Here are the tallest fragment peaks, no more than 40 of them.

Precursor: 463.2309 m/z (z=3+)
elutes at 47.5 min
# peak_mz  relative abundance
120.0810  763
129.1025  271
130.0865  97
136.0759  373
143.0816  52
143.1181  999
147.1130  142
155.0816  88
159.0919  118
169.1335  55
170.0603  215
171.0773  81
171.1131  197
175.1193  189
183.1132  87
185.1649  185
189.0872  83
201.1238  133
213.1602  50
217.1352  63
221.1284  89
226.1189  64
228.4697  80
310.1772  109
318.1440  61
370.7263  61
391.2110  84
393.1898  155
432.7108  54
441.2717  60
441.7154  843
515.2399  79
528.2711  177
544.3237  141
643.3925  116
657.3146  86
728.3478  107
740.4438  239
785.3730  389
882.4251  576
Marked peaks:
a2 143.1181
y8^2 441.7154
imm. F 120.0810
y8 882.4251
y7 785.3730
b2 171.1131
y1 175.1193
y4 528.2711
y7^2 393.1898
int LS 201.1238
y6 728.3478
int PG 155.0816
int LS-H2O 183.1132
y5 657.3146
y3 391.2110
int ST 189.0872
int ST-H2O 171.0773
int PGA 226.1189
y8-H2O^2 432.7108
Possible peptides:
  GLSTFPGAEHCLR (confident, 99%)
PTMs: none
Formula: C60H94N18O18S
Theoretical neutral mass: 1386.6714 Da
Precursor error: -0.4 ppm
Explained intensity: 66%
Bonds covered: 8 of 12
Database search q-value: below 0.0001
Precursor neutral mass: 1386.671 Da
Order not fixed by the main ion series: G1-L2, S3-F5, C11-L12

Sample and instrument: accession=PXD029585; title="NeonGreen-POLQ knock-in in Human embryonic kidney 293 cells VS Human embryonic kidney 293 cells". Material from Homo sapiens was analysed. Nuclear extracts (5 mg) immunoprecipitated with mNeonGreen-Trap magnetic agarose beads, on-bead trypsin/LysC digestion, C18 StageTip desalting; label-free nanoLC-MS/MS on Orbitrap Exploris 480. Experimental condition: strain: HEK-293T; material: nuclear extract; extract: mNeonGreen-Trap immunoprecipitation. The proteins were cleaved with trypsin. Spectra were recorded on Orbitrap Exploris 480 using HCD fragmentation.